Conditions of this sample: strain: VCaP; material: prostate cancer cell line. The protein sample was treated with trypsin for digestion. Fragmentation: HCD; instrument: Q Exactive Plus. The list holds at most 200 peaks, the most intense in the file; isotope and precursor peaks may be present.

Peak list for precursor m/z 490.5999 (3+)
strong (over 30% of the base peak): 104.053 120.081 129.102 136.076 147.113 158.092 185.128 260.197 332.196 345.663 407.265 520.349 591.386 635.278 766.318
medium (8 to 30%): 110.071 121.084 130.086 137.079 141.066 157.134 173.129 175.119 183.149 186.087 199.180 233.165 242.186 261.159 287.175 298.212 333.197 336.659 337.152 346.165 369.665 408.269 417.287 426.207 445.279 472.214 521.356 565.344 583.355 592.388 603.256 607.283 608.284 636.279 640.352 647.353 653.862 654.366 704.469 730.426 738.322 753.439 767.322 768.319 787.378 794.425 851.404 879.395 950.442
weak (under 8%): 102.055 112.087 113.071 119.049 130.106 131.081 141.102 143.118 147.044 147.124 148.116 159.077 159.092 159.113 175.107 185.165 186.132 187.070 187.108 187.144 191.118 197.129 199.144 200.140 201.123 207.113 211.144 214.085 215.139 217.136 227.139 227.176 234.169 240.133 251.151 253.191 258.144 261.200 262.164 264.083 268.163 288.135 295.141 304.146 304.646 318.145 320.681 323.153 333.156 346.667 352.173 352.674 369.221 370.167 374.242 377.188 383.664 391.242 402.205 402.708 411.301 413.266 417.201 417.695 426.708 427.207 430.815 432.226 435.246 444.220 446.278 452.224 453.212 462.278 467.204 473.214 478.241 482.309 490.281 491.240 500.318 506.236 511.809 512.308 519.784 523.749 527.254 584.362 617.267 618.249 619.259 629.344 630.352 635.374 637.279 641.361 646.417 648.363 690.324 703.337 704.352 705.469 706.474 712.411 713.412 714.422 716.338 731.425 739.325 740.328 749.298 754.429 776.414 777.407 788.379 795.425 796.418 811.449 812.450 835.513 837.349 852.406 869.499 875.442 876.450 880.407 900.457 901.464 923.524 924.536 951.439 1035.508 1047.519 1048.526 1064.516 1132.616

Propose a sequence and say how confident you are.
YGREEMLALFLK [99%]

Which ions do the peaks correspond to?
120.081 [immonium F], 136.076 [immonium Y], 635.278 [b5], 766.318 [b6], 591.386 [y5], 147.113 [y1], 260.197 [y2], 129.102 [y1-H2O], 407.265 [y3], 332.196 [int(ALF)], 104.053 [immonium M], 185.128 [int(LA)], 520.349 [y4], 767.322 [b6 13C], 130.086 [y1-NH3], 157.134 [int(LA-CO)], 636.279 [b5 13C], 738.322 [a6], 233.165 [int(LF-CO)], 261.159 [int(LF)], 607.283 [a5], 704.469 [y6], 592.388 [y5 13C], 950.442 [b8], 879.395 [b7], 472.214 [int(GREE)], 654.366 [y11++ 13C], 298.212 [int(LAL)], 653.862 [y11++], 521.356 [y4 13C], 445.279 [int(LALF)], 408.269 [y3 13C], 851.404 [a7], 121.084 [immonium F 13C], 608.284 [a5 13C], 333.197 [int(ALF) 13C], 242.186 [y2-H2O], 137.079 [immonium Y 13C], 768.319 [b6 13C2], 102.055 [immonium E], 739.325 [a6 13C], 446.278 [int(LALF) 13C], 705.469 [y6 13C], 506.236 [b4], 261.200 [y2 13C], 618.249 [b5-NH3], 478.241 [a4], 852.406 [a7 13C], 637.279 [b5 13C2], 234.169 [int(LF-CO) 13C], 318.145 [b5++], 374.242 [int(LFL)], 617.267 [b5-H2O], 130.106 [y1-H2O 13C], 951.439 [b8 13C], 377.188 [b3], 383.664 [b6++], 112.087 [immonium R-NH3], 835.513 [y7], 523.749 [b9-NH3++], 740.328 [a6 13C2], 749.298 [b6-NH3], 262.164 [int(LF) 13C], 148.116 [y1 13C], 473.214 [int(GREE) 13C], 186.132 [int(LA) 13C], 706.474 [y6 13C2]